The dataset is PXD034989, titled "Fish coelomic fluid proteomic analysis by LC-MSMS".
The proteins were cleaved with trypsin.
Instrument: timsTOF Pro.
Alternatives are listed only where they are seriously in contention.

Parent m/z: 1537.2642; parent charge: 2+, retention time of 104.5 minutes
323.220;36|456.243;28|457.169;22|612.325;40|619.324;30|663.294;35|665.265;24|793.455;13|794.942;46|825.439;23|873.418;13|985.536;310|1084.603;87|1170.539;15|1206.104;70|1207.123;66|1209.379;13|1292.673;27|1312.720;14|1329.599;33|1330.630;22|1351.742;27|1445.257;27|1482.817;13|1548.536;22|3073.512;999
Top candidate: EAEYAVPIQDC(cam)SDIAVDIVPPSLEAMLK
Chance of being right: 60%
Neutral mass: 3072.514 Da
Peak assignments: 985.536 y9 | 1084.603 y10 | 1312.720 y12 | 1482.817 y14 | 1206.104 y22^2+ | 663.294 b6 | 3073.512 precursor